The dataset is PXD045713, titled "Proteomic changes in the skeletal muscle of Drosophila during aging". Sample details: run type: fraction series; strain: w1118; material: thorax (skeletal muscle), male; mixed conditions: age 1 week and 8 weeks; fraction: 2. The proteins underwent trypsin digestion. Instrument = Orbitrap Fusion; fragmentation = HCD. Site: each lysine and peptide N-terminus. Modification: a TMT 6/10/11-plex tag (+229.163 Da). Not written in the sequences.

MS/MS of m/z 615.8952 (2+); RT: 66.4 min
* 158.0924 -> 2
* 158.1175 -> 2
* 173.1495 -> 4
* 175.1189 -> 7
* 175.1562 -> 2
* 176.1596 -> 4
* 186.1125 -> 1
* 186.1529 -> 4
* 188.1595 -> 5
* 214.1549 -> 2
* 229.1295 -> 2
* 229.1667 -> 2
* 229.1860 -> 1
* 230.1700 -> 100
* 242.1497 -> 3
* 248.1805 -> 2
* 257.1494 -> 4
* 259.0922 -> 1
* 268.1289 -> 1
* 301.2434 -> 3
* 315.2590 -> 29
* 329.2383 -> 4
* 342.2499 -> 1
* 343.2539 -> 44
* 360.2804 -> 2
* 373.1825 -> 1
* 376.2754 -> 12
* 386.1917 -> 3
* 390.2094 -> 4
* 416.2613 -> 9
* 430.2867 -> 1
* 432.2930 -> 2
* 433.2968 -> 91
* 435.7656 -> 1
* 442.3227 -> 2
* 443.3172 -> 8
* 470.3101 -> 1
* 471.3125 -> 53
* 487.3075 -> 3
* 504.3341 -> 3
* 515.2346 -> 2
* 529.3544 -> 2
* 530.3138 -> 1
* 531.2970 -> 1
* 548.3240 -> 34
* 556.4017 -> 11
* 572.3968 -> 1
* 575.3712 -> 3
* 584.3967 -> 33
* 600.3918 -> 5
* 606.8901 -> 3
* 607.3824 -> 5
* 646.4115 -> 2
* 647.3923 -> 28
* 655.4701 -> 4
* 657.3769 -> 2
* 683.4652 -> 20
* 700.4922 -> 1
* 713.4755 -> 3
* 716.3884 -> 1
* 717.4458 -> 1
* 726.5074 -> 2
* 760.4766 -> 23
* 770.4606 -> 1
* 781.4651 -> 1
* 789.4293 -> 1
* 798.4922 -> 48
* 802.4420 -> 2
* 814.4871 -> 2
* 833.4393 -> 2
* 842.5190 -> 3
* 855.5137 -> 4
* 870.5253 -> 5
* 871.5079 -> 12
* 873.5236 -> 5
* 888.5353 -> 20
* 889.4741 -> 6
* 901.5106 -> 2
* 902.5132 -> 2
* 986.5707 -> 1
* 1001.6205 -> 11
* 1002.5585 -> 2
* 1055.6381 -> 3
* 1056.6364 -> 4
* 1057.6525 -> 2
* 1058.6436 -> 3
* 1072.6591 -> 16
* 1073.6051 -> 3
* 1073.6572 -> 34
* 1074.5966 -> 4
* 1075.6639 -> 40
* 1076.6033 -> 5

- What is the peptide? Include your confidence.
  {"LQLVDGK": "high"}

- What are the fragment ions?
  214.1549,QL-CO internal
230.1700,intact tag
242.1497,QL internal
315.2590,a(1)
343.2539,b(1)
376.2754,y(1)
433.2968,y(2)
435.7656,y(6)-H2O++
443.3172,a(2)
471.3125,b(2)
530.3138,y(3)-H2O
531.2970,y(3)-NH3
548.3240,y(3)
556.4017,a(3)
584.3967,b(3)
606.8901,precursor-H2O++
607.3824,precursor-NH3++
647.3923,y(4)
655.4701,a(4)
683.4652,b(4)
760.4766,y(5)
781.4651,b(5)-NH3
798.4922,b(5)
855.5137,b(6)
870.5253,y(6)-H2O
871.5079,y(6)-NH3
888.5353,y(6)

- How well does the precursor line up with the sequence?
  The error is +0.8 ppm, given a calculated m/z of 615.8947.